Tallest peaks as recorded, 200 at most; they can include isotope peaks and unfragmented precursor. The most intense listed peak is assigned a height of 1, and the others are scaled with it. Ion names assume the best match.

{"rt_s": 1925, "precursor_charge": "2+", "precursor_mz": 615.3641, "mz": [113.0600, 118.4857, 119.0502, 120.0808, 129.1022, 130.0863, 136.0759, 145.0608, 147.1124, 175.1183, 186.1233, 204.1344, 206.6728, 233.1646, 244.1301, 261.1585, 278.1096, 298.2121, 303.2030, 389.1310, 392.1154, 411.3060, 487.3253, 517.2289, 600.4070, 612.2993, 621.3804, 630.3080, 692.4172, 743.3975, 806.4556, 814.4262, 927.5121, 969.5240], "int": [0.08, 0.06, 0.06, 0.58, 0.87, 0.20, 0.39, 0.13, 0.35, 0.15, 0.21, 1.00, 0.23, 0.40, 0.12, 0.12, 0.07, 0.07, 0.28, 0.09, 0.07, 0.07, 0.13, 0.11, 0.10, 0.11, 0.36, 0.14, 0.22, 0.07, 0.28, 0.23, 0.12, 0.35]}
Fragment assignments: 147.1124 = y1 +K | 204.1344 = y2 +G | 303.2030 = y3 +V | 487.3253 = y5 +AL | 600.4070 = y6 +I | 145.0608 = b2 +SG | 389.1310 = b4 +ED | 517.2289 = b5 +K | 630.3080 = b6 +I | 743.3975 = b7 +I | 814.4262 = b8 +A | 927.5121 = b9 +L | 129.1022 = y1-H2O | 130.0863 = y1-NH3 | 186.1233 = y2-H2O | 612.2993 = b6-H2O | 298.2121 = internal IIA
Best match: SGEDKIIALVGK
Estimated confidence: high
Intensity explained: 54%; Bond coverage: 9 of 11; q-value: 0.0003; From protein: Uncharacterized HTH-type transcriptional regulator PF0864 (PF0864, Q8U2H1); Position in protein: 107-118; Observed mass: 1228.714 Da; Order taken from the database: S1-G2, E3-D4

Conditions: Species of origin: Pyrococcus furiosus. The sample: material: His-tag affinity eluate from cell lysate; genotype: His-tagged rpoD (RNA polymerase subunit D); treatment: pulldown bait: His-tagged RNA polymerase; time: 12 hours growth; medium: half-strength SME with yeast extract, peptone, pyruvate; setting: 95 °C, anaerobic. The digest was prepared with trypsin. Spectrometer: Q Exactive HF.